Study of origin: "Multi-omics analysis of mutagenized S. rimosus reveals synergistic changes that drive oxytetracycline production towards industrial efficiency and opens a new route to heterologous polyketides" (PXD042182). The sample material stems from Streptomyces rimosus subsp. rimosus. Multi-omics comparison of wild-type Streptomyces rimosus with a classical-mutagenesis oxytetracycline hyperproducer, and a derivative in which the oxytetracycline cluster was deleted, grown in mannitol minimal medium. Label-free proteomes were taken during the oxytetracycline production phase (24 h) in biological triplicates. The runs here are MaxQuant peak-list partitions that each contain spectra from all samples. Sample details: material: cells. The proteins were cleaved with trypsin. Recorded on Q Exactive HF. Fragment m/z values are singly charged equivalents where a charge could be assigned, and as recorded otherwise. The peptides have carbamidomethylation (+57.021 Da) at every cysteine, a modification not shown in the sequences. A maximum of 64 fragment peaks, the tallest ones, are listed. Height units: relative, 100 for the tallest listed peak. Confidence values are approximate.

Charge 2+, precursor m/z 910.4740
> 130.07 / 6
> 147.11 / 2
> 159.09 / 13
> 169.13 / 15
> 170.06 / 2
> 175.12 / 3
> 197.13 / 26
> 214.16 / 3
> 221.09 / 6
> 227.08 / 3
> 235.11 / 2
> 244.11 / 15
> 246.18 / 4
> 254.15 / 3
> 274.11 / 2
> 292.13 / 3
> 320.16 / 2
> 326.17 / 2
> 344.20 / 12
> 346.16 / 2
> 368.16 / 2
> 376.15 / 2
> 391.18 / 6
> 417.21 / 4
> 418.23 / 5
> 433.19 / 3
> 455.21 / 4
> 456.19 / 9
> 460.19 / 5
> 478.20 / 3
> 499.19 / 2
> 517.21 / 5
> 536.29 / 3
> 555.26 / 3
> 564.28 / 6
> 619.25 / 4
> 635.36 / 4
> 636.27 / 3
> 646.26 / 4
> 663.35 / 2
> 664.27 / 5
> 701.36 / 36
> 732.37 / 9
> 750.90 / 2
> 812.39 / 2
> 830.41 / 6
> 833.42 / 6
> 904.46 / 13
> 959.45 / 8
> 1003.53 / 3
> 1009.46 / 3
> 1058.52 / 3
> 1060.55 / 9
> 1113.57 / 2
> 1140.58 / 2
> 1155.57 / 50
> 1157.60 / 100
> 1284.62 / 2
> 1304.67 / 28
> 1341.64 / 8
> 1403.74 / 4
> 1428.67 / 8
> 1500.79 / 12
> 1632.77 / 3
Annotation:
175.12 → y1
732.37 → y6
833.42 → y7
904.46 → y8
1003.53 → y9
1060.55 → y10
1157.60 → y11
1304.67 → y12
1403.74 → y13
1500.79 → y14
750.90 → y14++
221.09 → b2
320.16 → b3
417.21 → b4
663.35 → b6
1140.58 → y11-NH3
635.36 → a6
254.15 → internal GVP
344.20 → internal PVF
Rank 1: YGVPVFPGVATPTEMVR (confident, 99%)
Modifications: none | Mass error: -0.2 ppm | Intensity explained: 42% | Protein match: KHG/KDPG aldolase (kdgA, A0ABY3YVR6) | Species: Streptomyces rimosus | Order not fixed by the main ion series: Y1-G2, P12-V16